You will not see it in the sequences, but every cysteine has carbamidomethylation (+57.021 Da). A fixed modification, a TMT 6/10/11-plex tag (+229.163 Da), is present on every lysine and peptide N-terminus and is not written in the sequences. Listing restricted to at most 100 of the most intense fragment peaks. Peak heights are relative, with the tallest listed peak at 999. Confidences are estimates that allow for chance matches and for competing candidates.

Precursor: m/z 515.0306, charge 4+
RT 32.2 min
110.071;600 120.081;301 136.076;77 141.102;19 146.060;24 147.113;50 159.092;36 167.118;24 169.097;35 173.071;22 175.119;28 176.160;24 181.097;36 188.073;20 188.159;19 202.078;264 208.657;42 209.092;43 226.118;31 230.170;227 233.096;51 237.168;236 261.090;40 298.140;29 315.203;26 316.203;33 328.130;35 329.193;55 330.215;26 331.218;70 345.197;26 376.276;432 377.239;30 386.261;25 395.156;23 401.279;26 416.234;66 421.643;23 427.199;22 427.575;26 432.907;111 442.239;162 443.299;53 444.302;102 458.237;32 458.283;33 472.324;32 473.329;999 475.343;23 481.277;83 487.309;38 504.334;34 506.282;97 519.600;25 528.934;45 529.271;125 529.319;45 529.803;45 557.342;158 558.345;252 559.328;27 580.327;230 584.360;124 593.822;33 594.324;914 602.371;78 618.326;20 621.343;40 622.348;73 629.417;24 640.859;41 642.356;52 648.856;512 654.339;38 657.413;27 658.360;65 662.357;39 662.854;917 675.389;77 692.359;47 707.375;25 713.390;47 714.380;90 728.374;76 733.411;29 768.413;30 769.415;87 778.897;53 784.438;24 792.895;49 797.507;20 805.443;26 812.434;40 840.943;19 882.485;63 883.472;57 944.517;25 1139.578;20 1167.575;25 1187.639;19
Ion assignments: 473.329 = y2; 662.854 = b8^2+; 594.324 = b7^2+; 110.071 = imm H; 376.276 = y1; 120.081 = imm F; 237.168 = y2^2+; 230.170 = whole tag; 442.239 = b8^3+; 584.360 = y3-H2O; 506.282 = b2; 481.277 = b5^2+; 602.371 = y3; 728.374 = b9^2+; 233.096 = int. ME-CO; 792.895 = b10^2+; 692.359 = b3; 528.934 = b10^3+; 529.803 = b6^2+; 261.090 = int. ME; 654.339 = b8-NH3^2+; 159.092 = imm W; 377.239 = b1; 733.411 = y4; 805.443 = b4; 944.517 = b5-NH3; 618.326 = y8-NH3^2+; 1187.639 = b7; 840.943 = y11^2+
Assignment: FEWIRPEHMEPK (confident, 99%)
Mods: only the fixed ones
Chemical formula: C90[13C]8H147N21[15N]2O23S
Theoretical neutral mass: 2056.0970 Da
Matched intensity: 58%
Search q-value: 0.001
Neutral mass: 2056.093 Da
Specificity: one end was not made by the enzyme
Residues whose order the peaks leave open: none

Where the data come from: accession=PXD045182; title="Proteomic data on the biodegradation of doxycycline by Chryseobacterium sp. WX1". The sample is from Chryseobacterium sp. P567. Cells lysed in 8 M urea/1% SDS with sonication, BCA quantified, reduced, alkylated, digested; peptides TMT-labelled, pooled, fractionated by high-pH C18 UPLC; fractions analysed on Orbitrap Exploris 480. Experimental condition: strain: WX1; material: cells; time: 24 h; medium: doxycycline degradation medium. For digestion, trypsin was used. Peptides were fragmented with HCD and the spectra were recorded on Orbitrap Exploris 480.